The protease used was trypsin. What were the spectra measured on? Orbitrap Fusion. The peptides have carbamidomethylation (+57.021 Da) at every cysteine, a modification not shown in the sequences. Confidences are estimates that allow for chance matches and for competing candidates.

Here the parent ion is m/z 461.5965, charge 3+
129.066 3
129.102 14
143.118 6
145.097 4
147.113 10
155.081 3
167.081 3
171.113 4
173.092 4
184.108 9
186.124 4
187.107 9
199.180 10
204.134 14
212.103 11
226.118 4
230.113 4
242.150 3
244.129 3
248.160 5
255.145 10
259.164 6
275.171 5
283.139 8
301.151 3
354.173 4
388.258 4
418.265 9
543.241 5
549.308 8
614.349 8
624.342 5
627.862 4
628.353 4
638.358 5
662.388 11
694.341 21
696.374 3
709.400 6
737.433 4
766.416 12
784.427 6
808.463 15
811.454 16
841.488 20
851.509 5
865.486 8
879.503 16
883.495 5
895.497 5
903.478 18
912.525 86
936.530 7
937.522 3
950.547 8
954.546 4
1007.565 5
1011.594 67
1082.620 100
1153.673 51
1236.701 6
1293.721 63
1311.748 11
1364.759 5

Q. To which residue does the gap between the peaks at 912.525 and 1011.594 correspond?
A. Gap 99.069: valine (V), residue mass 99.068.

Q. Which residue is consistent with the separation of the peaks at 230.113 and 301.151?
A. The difference is 71.038, which corresponds to alanine (A), residue mass 71.037.

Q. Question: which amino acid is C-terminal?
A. That is lysine (K).

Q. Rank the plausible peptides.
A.
1) AGTAAVAARPELAGK - 99%

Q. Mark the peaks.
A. b2 = 129.07, y1-H2O = 129.10, int AV-CO = 143.12, int TA-CO = 145.10, y1 = 147.11, int TA-H2O = 155.08, int AV = 171.11, int TA = 173.09, y2-H2O = 186.12, y2-NH3 = 187.11, y2 = 204.13, b3-H2O = 212.10, int TAA-H2O = 226.12, b3 = 230.11, int AAV = 242.15, int TAA = 244.13, y3 = 275.17, b4-H2O = 283.14, b4 = 301.15, b5-H2O = 354.17, y4 = 388.26, y6 = 614.35, y13++ = 627.86, y8 = 841.49, y9-NH3 = 895.50, y9 = 912.53, y10 = 1011.59, y11 = 1082.62, y12 = 1153.67, y13-H2O = 1236.70, y14-H2O = 1293.72, y14 = 1311.75